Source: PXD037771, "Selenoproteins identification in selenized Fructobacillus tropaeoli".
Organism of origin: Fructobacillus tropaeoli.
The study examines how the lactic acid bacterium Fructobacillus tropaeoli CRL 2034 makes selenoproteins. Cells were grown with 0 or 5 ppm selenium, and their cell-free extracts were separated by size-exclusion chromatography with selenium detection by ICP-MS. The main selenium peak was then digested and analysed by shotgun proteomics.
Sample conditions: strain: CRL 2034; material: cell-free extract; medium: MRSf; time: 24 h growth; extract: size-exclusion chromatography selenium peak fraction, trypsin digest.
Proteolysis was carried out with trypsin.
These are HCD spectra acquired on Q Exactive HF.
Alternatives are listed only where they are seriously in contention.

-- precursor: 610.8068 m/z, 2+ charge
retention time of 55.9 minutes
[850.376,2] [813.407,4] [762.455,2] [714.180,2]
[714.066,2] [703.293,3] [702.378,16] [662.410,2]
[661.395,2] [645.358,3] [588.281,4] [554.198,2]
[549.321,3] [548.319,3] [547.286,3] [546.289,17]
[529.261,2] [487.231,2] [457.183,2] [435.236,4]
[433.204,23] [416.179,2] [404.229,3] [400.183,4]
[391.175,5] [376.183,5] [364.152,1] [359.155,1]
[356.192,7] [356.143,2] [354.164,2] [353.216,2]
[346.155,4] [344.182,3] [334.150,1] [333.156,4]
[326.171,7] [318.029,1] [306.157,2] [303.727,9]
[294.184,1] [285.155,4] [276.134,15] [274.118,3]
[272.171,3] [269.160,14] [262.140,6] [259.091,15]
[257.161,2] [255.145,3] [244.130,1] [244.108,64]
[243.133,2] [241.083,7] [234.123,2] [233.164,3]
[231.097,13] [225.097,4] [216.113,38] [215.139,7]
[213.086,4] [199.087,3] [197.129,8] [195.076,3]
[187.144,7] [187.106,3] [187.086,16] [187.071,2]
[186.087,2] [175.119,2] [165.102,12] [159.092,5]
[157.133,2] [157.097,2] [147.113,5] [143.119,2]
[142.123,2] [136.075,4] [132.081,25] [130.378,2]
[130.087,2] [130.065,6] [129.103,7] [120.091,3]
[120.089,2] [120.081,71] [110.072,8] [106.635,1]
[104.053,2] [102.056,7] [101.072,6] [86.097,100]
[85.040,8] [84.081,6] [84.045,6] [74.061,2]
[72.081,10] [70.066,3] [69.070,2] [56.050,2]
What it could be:
1. GWFQGVLGNDK (secure)
PTMs: none; Formula: C56H81N15O16; Explained intensity: 59%; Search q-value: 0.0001
Fragment matches:
86.097,immonium L/I
120.081,immonium F
244.108,b2
216.113,a2
433.204,y4
546.289,y5
702.378,y7
276.134,FQ internal
72.081,immonium V
129.103,y1-H2O
101.072,immonium Q
84.045,immonium Q-NH3
262.140,y2
84.081,immonium K-NH3
147.113,y1
376.183,y3
391.175,b3
159.092,immonium W
285.155,QGV internal
400.183,LGND internal
813.407,y8-NH3
333.156,FQG internal
645.358,y6
157.097,GV internal
130.087,y1-NH3
416.179,y4-NH3
529.261,y5-NH3
186.087,QG internal
359.155,y3-NH3
244.130,y2-H2O
Likely interfering peptide: ITELTILYPR, 2+, precursor 609.86. Ions: y1 175.119, b2 215.139, y2 272.171, b3 344.182, y3 435.236, y4 548.319, y6 762.455